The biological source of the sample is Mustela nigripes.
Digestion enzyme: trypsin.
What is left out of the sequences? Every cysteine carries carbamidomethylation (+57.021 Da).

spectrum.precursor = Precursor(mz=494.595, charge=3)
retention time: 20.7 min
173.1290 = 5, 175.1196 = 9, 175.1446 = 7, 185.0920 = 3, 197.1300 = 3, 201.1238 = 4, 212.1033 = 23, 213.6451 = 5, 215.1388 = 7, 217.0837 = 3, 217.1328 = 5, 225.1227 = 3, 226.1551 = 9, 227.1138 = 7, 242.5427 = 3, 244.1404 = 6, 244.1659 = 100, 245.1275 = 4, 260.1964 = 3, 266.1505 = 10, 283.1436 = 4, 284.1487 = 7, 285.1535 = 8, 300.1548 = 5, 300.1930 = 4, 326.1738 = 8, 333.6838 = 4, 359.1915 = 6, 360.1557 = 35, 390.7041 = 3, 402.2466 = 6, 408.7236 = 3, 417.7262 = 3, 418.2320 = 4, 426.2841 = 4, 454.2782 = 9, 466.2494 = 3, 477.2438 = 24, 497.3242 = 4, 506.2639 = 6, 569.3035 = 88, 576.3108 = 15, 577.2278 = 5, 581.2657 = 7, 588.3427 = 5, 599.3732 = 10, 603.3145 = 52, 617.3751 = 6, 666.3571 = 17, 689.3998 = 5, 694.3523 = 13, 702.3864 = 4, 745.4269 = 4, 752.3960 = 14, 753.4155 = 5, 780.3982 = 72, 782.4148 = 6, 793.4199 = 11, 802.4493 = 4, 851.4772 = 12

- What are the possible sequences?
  {"SRPIDPNVPFDPK": 0.99}

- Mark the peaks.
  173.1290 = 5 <?>, 175.1196 = 9 <?>, 175.1446 = 7 <?>, 185.0920 = 3 <?>, 197.1300 = 3 <internal-VP>, 201.1238 = 4 <?>, 212.1033 = 23 <internal-PN>, 213.6451 = 5 <?>, 215.1388 = 7 <?>, 217.0837 = 3 <?>, 217.1328 = 5 <internal-PF-CO>, 225.1227 = 3 <?>, 226.1551 = 9 <y2-H2O>, 227.1138 = 7 <b2-NH3>, 242.5427 = 3 <?>, 244.1404 = 6 <b2>, 244.1659 = 100 <y2>, 245.1275 = 4 <internal-PF>, 260.1964 = 3 <?>, 266.1505 = 10 <?>, 283.1436 = 4 <?>, 284.1487 = 7 <?>, 285.1535 = 8 <b5^2>, 300.1548 = 5 <?>, 300.1930 = 4 <?>, 326.1738 = 8 <internal-PID>, 333.6838 = 4 <b6^2>, 359.1915 = 6 <y3>, 360.1557 = 35 <internal-PFD>, 390.7041 = 3 <b7^2>, 402.2466 = 6 <?>, 408.7236 = 3 <y7^2>, 417.7262 = 3 <?>, 418.2320 = 4 <?>, 426.2841 = 4 <a4>, 454.2782 = 9 <b4>, 466.2494 = 3 <?>, 477.2438 = 24 <?>, 497.3242 = 4 <?>, 506.2639 = 6 <y4>, 569.3035 = 88 <b5>, 576.3108 = 15 <?>, 577.2278 = 5 <?>, 581.2657 = 7 <?>, 588.3427 = 5 <?>, 599.3732 = 10 <?>, 603.3145 = 52 <y5>, 617.3751 = 6 <?>, 666.3571 = 17 <b6>, 689.3998 = 5 <?>, 694.3523 = 13 <?>, 702.3864 = 4 <y6>, 745.4269 = 4 <?>, 752.3960 = 14 <?>, 753.4155 = 5 <?>, 780.3982 = 72 <b7>, 782.4148 = 6 <?>, 793.4199 = 11 <?>, 802.4493 = 4 <?>, 851.4772 = 12 <?>

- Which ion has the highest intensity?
  The peak at m/z 244.1659 comes from y2, that is, the last 2 residues (PK), charge 1+.

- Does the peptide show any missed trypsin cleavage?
  No.